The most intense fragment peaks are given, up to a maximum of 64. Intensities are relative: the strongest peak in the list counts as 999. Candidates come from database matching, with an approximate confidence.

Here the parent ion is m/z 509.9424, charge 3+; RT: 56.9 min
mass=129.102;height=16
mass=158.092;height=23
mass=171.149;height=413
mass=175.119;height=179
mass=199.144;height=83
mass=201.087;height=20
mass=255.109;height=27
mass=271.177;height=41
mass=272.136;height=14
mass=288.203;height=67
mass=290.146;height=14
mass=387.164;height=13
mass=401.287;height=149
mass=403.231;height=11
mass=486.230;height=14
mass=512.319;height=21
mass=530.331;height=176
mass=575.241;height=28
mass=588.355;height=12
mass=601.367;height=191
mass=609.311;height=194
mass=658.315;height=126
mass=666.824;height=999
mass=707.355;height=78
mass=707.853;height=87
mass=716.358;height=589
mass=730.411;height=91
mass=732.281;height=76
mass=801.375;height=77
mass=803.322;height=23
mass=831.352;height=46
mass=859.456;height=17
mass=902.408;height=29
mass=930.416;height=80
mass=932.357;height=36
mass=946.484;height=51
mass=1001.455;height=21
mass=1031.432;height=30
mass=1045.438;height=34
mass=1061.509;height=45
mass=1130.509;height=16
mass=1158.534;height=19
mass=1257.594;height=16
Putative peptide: ELAEAQREAELLR (confidence 99%)
Molecular formula: C64H110N20O23
Calculated mass: 1526.8053 Da
Mass error: +0.1 ppm
Matched intensity: 22%
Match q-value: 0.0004
Observed mass: 1526.805 Da
Order not fixed by the main ion series: E1-R7
Interpreted peaks: y1-17 = 158.092, y1 = 175.119, y2-17 = 271.177, y2 = 288.203, y3 = 401.287, int REAE = 486.230, y4-18 = 512.319, y4 = 530.331, y5 = 601.367, y6 = 730.411

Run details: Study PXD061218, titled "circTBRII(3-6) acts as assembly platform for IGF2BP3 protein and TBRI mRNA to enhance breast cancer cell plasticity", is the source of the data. The sample was taken from Homo sapiens. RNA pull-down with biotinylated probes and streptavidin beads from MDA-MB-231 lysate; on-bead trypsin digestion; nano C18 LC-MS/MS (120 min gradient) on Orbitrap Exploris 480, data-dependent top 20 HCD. Recorded for this sample: strain: MDA-MB-231; material: cell lysate; extract: RNA pull-down with biotinylated antisense probe, on-bead tryptic digest. enzyme=trypsin. Mass spectrometer: Orbitrap Exploris 480. Fragmentation method: HCD.